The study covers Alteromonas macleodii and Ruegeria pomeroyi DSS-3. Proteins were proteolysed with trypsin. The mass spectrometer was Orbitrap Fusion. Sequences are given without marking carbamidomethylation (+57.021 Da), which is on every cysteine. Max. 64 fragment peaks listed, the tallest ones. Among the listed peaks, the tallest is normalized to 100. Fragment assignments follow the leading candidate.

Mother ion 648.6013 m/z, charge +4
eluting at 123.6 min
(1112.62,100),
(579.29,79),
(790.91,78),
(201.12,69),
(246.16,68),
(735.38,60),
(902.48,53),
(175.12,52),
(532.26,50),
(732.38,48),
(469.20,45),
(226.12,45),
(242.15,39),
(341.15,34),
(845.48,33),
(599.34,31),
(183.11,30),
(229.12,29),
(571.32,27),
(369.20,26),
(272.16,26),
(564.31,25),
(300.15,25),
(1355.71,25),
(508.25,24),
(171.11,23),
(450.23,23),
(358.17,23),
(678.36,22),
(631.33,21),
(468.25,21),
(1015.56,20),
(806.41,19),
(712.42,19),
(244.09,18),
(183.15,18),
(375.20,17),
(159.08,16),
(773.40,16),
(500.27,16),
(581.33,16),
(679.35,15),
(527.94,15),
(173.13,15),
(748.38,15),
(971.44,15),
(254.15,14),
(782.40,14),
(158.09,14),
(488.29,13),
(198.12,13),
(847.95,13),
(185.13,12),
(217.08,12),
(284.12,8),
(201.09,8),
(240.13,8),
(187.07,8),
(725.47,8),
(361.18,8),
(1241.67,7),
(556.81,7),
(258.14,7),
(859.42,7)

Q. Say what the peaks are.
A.
- y1 +R, 175.12
- y3 +GH, 369.20
- y4 +Y, 532.26
- y5 +V, 631.33
- y6 +T, 732.38
- y8 +GL, 902.48
- y9 +L, 1015.56
- y10 +P, 1112.62
- y10^2+, 556.81
- y12 +DQ, 1355.71
- y12^2+, 678.36
- y14^2+ +PQ, 790.91
- b2 +EV, 229.12
- b6, 599.34
- b7 +L, 712.42
- y1-NH3, 158.09
- y6-NH3^2+, 358.17
- y14-NH3^2+, 782.40
- b5-H2O, 468.25
- b6-H2O, 581.33
- a2, 201.12
- int TG, 159.08
- int GL, 171.11
- int LA, 185.13
- int AD, 187.07
- int PQ-CO, 198.12
- int PQ, 226.12
- int VTG-H2O, 240.13
- int QD, 244.09
- int TGL-H2O, 254.15
- int VTG, 258.14
- int TGL, 272.16
- int LAD, 300.15
- int PQD, 341.15

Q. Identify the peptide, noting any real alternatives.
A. EVVTGLLADLPQDQPLGLTVYGHR [very high, 99%]
Likely co-fragmented peptide: LQFDMSAETDAGVAFDAR (3+), giving b2 242.15, y2 246.16, y3 361.18, y4 508.25, y5 579.29, y7 735.38, y8 806.41